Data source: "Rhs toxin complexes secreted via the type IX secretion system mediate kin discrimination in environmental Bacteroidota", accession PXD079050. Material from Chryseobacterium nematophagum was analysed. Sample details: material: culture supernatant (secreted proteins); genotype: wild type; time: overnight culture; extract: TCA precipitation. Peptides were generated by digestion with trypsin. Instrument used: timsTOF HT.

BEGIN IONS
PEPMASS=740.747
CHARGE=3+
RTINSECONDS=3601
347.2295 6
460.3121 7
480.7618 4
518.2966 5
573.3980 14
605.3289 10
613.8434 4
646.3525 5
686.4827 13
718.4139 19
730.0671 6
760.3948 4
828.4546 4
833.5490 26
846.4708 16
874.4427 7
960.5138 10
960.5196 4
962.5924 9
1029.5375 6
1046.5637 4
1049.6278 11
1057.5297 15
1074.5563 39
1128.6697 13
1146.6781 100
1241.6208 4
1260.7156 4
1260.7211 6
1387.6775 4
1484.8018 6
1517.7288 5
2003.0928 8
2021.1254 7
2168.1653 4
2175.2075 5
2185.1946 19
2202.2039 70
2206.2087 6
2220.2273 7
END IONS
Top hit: SIKEFLQNNPSEFILLSIK
Conf.: near certain
Competing matches: none in contention
Formula: C103H166N24O30; Calculated mass: 2219.2202 Da; Intensity explained: 71%; Backbone bonds with an ion: 12 of 18; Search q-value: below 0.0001; Stretches of unproven order: S1-F5, S17-K19
Labelled peaks:
y3 347.23
y4 460.31
b8(2+) 480.76
int. IKEF 518.30
y5 573.40
b5 605.33
y6 686.48
b6 718.41
b7-H2O 828.45
y7 833.55
b7 846.47
b8 960.51
y8 962.59
a9 1046.56
y9 1049.63
b9-NH3 1057.53
b9 1074.56
y10-H2O 1128.67
y10 1146.68
b11-NH3 1241.62
y11 1260.72
b12 1387.68
y13-H2O 1484.80
b13-NH3 1517.73
y17-NH3 2003.09
precursor 2220.23